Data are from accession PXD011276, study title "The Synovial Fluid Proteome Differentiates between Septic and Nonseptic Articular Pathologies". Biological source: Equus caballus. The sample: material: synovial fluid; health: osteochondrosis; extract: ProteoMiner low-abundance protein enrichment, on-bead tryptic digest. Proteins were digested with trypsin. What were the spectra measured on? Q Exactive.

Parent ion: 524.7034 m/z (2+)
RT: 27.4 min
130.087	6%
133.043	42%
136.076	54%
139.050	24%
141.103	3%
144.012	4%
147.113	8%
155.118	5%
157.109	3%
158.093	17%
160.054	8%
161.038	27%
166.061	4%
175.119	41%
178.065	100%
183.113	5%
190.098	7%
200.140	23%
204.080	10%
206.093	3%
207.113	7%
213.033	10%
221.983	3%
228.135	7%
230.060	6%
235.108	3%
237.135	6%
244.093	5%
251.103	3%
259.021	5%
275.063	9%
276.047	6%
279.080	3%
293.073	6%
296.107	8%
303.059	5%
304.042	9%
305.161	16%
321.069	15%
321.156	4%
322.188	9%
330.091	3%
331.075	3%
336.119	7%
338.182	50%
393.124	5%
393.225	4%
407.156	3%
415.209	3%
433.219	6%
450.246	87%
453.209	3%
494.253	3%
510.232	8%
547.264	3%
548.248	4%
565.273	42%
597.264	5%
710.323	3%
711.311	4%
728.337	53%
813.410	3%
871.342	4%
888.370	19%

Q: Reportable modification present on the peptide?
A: Yes, list carbamidomethylation on C1 and carbamidomethylation on C2.

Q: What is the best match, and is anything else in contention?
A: C[Carbamidomethyl]C[Carbamidomethyl]YDGAFR (confident, 99%)

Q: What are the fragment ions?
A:
y4: 450.246
Imm-Y: 136.076
y6: 728.337
y5: 565.273
a1: 133.043
y1: 175.119
y7: 888.370
y1-NH3: 158.093
y2-NH3: 305.161
b2: 321.069
y2: 322.188
internal YDG: 336.119
a2: 293.073
y4-NH3: 433.219
internal DGA: 244.093
b2-H2O: 303.059
y3: 393.225
y7-NH3: 871.342
y5-NH3: 548.248
y6-NH3: 711.311
internal YDGA: 407.156
y6-H2O: 710.323
y5-H2O: 547.264
y1-H2O: 157.109

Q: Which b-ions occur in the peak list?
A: b2.

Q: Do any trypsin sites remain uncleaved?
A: The peptide contains none.